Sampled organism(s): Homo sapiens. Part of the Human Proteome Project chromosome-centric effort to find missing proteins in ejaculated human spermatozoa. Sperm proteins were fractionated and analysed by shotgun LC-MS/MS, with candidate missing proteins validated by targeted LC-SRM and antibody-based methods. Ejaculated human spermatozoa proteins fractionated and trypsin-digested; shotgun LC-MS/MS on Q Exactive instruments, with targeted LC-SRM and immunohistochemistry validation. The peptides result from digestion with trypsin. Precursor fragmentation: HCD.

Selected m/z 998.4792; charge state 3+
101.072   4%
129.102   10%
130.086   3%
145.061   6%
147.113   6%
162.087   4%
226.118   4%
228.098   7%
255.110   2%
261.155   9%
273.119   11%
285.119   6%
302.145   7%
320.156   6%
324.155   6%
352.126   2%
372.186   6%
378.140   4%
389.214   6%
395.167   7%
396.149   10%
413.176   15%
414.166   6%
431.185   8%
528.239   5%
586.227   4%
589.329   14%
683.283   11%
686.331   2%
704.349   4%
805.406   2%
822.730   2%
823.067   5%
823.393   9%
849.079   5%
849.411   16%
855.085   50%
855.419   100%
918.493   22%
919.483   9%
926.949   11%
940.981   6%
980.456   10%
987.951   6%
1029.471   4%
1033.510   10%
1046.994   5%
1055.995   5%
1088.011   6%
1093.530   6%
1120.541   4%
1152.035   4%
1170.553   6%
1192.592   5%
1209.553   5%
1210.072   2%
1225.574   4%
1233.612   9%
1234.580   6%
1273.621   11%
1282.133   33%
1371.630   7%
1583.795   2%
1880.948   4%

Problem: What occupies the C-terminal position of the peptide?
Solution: Lysine, K.

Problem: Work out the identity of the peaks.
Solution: 147.113 y1 +K | 261.155 y2 +N | 389.214 y3 +Q | 589.329 y5 +TV | 704.349 y6 +D | 805.406 y7 +T | 918.493 y8 +L | 1033.510 y9 +N(+0.98) | 1170.553 y10 +H | 1371.630 y12 +SN | 686.331 y12++ | 1583.795 y14 +IV | 1880.948 y17 +PTV | 940.981 y17++ | 1120.541 y21++ | 1233.612 y23++ +PE | 1282.133 y24++ +P | 431.185 b5 | 528.239 b6 +P | 129.102 y1-H2O | 130.086 y1-NH3 | 372.186 y3-NH3 | 1273.621 y24-NH3++ | 228.098 b3-H2O | 285.119 b4-H2O | 413.176 b5-H2O | 414.166 b5-NH3 | 1029.471 b21-H2O++ | 255.110 int(SGQ-H2O) | 273.119 int(SGQ) | 324.155 int(PPE) | 586.227 int(PEGC(+57.02)AA) | 101.072 immonium Q

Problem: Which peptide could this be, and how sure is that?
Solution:
1. GTSGQPPEGC(+57.02)AAPTVIVSNHN(+0.98)LTDTVQNK (prob. 0.98)

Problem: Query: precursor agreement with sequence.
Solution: The computed m/z is 998.4805; the error is therefore -1.3 ppm.